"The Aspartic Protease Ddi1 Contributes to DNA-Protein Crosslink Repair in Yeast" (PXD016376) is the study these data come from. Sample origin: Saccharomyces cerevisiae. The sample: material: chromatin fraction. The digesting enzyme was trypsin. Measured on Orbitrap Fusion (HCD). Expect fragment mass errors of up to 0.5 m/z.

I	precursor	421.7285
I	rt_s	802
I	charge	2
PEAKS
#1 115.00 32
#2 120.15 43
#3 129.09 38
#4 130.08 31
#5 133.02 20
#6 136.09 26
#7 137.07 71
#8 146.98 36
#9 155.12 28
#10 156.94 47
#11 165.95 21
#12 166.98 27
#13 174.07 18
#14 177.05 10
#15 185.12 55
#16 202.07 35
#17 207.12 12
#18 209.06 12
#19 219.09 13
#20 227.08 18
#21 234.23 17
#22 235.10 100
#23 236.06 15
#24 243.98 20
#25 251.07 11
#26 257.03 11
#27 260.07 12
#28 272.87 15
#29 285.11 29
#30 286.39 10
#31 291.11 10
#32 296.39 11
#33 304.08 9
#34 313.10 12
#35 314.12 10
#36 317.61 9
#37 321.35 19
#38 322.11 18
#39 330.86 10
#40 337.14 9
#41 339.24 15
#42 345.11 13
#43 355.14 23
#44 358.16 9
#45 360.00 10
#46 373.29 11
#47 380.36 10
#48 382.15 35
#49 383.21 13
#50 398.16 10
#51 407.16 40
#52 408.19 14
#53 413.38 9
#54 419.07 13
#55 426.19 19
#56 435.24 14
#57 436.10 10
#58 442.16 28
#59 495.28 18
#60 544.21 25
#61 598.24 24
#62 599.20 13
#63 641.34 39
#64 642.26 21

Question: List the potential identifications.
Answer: SNPHFLK (0.98)

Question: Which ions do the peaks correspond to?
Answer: 146.98 is y1, 260.07 is y2, 407.16 is y3, 544.21 is y4, 641.34 is y5, 202.07 is b2, 129.09 is y1-H2O, 419.07 is b4-NH3, 174.07 is a2, 120.15 is immonium F, 408.19 is y3 M+1, 642.26 is y5 M+1

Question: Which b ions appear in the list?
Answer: b2.

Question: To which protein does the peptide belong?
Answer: Ribosomal RNA-processing protein 12 (RRP12, Q12754), residues 448 to 454.